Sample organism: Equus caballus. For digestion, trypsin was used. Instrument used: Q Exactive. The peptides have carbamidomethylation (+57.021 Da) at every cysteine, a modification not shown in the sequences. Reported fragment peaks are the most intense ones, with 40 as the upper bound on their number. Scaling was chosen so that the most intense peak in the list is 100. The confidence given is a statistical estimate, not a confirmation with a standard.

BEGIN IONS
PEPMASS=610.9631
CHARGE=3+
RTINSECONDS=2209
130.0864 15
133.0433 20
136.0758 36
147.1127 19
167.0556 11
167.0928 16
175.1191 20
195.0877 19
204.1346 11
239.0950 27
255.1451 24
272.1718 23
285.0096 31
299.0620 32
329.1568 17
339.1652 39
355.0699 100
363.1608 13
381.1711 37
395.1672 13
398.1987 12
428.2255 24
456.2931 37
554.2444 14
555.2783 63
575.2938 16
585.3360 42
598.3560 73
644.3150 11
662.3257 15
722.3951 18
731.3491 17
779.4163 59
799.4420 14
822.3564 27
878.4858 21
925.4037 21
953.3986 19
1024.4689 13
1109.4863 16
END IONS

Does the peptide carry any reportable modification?
The answer is no.

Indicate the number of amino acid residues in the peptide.
16 residues long.

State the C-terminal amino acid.
Arginine, written R.

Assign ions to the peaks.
{"133.0433": "immonium C(cam)", "175.1191": "y1", "255.1451": "y2-NH3", "272.1718": "y2", "329.1568": "b3", "395.1672": "internal GHEA", "428.2255": "b4", "456.2931": "y4", "575.2938": "b5", "585.3360": "y5", "644.3150": "b6-H2O", "662.3257": "b6", "722.3951": "y6", "779.4163": "y7", "822.3564": "b7", "878.4858": "y8", "925.4037": "a8", "953.3986": "b8", "1109.4863": "b10"}

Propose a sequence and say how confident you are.
RGDVFSCMVGHEALPR, 99%

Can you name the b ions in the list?
b3, b4, b5, b6, b7, b8 and b10.

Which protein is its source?
Ig-like domain-containing protein (A0A9L0SDG9), residues 339 to 354 (other genes whose proteins hold it: 8).

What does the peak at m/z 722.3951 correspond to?
You are looking at y6 at m/z 722.3951, which corresponds to the last 6 residues (HEALPR), charge 1+.

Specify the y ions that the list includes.
y1, y2, y4, y5, y6, y7 and y8.